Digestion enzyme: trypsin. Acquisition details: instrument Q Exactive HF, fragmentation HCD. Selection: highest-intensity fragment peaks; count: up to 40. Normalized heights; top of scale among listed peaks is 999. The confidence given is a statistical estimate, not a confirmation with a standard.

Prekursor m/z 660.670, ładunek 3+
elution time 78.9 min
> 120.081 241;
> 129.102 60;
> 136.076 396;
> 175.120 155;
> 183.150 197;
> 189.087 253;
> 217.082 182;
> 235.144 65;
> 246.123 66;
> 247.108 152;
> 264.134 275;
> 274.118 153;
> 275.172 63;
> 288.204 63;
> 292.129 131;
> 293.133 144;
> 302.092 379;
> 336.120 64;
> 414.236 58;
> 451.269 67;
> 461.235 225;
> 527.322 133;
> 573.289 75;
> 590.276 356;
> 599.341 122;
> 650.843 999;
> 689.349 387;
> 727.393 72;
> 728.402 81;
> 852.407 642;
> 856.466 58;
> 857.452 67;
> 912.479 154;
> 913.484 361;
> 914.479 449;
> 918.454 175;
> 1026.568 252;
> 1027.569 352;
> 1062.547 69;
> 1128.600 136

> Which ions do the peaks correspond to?
120.081  imm(F)
129.102  y1-H2O
136.076  imm(Y)
275.172  y2
414.236  b4
461.235  y4
527.322  b5
590.276  y5
689.349  y6
852.407  y7
918.454  b8
1062.547  y9
1128.600  b10

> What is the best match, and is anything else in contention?
GKEVLFDEPIYVEGEQK
ID confidence: almost certain, 99%

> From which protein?
DNA gyrase subunit B (gyrB, A0A3S6QLJ1, Liquorilactobacillus hordei), residues 247 to 263.

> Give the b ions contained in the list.
b4, b5, b8 and b10.

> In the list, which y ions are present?
y2, y4, y5, y6, y7 and y9.

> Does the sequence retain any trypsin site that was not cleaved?
The chain stayed uncut after K2, which makes 1.